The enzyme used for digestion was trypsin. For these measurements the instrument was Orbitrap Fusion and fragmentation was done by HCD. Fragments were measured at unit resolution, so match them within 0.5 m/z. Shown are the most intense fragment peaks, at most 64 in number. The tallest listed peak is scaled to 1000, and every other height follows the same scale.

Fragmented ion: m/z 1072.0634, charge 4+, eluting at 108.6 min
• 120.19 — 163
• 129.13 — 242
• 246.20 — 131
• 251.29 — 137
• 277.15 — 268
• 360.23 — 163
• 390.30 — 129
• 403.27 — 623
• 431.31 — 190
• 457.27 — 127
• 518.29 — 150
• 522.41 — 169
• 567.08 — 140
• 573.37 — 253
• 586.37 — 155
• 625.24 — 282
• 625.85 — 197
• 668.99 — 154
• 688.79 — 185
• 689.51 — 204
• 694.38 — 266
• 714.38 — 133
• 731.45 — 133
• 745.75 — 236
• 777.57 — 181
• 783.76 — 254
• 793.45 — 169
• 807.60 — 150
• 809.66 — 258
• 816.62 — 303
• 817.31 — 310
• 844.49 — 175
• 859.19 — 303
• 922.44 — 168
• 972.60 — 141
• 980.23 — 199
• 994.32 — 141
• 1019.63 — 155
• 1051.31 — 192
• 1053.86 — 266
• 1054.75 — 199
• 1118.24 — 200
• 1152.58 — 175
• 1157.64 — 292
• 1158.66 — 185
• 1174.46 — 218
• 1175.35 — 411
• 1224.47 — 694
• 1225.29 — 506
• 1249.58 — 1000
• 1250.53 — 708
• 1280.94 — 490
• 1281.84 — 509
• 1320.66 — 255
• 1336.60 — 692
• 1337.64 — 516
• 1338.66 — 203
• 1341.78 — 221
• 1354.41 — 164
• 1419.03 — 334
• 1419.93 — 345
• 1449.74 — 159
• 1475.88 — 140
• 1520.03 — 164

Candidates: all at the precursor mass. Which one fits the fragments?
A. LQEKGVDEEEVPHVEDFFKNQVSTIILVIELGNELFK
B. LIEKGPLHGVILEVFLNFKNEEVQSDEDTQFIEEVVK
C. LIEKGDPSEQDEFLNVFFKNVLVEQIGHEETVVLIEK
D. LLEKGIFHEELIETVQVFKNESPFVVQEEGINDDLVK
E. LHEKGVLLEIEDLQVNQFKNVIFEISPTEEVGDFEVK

Answer: E

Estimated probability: 99%
Annotation: 120.19: imm F, 129.13: y1-H2O, 246.20: y2, 251.29: b2, 522.41: y4, 567.08: b10(2+), 625.24: y11(2+), 668.99: y12(2+), 688.79: b12(2+), 694.38: y6, 745.75: b13(2+) or b19(3+), 777.57: b7, 783.76: b20(3+), 793.45: y7, 809.66: b14(2+), 816.62: b21(3+), 859.19: b15(2+), 922.44: y8, 980.23: b17(2+), 1019.63: b9, 1051.31: y9, 1053.86: b18(2+), 1152.58: y10, 1174.46: b20(2+), 1224.47: b21(2+), 1249.58: y11, 1250.53: y11 isotope, 1280.94: b22(2+), 1336.60: y12, 1337.64: y12 isotope, 1354.41: b23(2+), 1419.03: b24(2+), 1449.74: y13